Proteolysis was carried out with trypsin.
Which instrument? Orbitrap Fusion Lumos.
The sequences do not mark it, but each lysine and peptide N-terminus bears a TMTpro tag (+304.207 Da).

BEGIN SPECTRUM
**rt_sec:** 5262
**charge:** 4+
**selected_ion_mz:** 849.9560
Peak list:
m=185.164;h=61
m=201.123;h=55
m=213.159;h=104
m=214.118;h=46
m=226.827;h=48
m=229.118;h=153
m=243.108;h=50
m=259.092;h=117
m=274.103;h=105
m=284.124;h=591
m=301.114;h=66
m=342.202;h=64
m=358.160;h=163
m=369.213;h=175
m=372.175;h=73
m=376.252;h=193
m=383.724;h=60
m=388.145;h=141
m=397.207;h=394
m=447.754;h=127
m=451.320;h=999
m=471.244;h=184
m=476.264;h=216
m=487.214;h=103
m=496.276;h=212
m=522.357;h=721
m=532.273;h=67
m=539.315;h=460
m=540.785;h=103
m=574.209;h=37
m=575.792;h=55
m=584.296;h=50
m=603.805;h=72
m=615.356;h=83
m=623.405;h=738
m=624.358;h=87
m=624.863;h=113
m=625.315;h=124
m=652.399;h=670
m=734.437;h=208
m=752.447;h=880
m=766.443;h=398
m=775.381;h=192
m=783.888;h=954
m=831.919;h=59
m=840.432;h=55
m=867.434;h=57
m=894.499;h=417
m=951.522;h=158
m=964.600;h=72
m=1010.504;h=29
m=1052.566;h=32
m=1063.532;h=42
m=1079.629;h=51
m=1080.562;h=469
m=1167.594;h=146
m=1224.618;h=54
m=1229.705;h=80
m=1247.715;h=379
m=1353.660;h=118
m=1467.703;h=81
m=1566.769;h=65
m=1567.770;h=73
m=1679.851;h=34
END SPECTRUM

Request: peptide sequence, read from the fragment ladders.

Since the precursor at m/z 849.9560 has charge 4+, its neutral mass is 3395.795 Da.

Stepping through the y ions from the C-terminus, beginning from water plus a proton (19.018):
y1 451.320: +432.302 = K(+304.21)
y2 522.357: +71.037 = A
y3 623.405: +101.048 = T
y4 752.447: +129.042 = E
y6 964.600: +212.153 = maybe L/I + V; order not shown
y7 1079.629: +115.029 = D
y9 1247.715: +168.086 = maybe A + P; order not shown
The whole peptide (MH+) lies 2149.09 above the last y ion, matching a stretch of undetermined residues

Take a proton (1.007) as the start and read the b series from the N-terminus:
b1 376.252: +375.245 = A with the terminal +304.21
b2 539.315: +163.063 = Y
b3 652.399: +113.084 = L/I
b4 766.443: +114.044 = N
b5 894.499: +128.056 = Q
b6 951.522: +57.023 = G
b7 1080.562: +129.040 = E
b8 1167.594: +87.032 = S
b9 1224.618: +57.024 = G
b10 1353.660: +129.042 = E
b11 1467.703: +114.043 = N
b12 1566.769: +99.066 = V
b13 1679.851: +113.082 = L/I

The complement of y 1247.715 lies 470.24 from b 1679.851: a stretch of undetermined residues

That gives AYLNQGESGENVL(470.24 Da)(168.086 Da)D(212.153 Da)ETAK; these steps do not settle the rest. Any L could be I.

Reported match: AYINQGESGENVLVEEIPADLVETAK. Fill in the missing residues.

470.24: VEEI, 470.238 by calculation
168.086: PA, 168.090 by calculation
212.153: LV, 212.152 by calculation
Calculated mass 3395.796 Da; observed 3395.795 Da.

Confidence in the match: 99%
Ion assignments: 185.164 internal VL-CO, 201.123 internal VE-CO, 213.159 internal VL, 214.118 internal NV, 229.118 internal VE, 243.108 internal NQ, 259.092 internal EE, 274.103 internal GES, 284.124 internal PAD, 301.114 internal GEN, 342.202 internal LVE, 358.160 internal VEE, 372.175 internal EEI, 376.252 b1, 388.145 internal SGEN, 397.207 internal IPAD, 451.320 y1, 471.244 internal LVEE, 496.276 internal PADLV, 522.357 y2, 539.315 b2, 615.356 y9-H2O++, 623.405 y3, 624.358 y9++, 624.863 y9++ isotope, 625.315 internal PADLVE, 652.399 b3, 734.437 y4-H2O, 752.447 y4, 766.443 b4, 894.499 b5, 951.522 b6, 964.600 y6, 1052.566 a7, 1063.532 b7-NH3, 1079.629 y7, 1080.562 b7, 1167.594 b8, 1224.618 b9, 1229.705 y9-H2O, 1247.715 y9, 1353.660 b10, 1467.703 b11, 1566.769 b12, 1567.770 b12 isotope, 1679.851 b13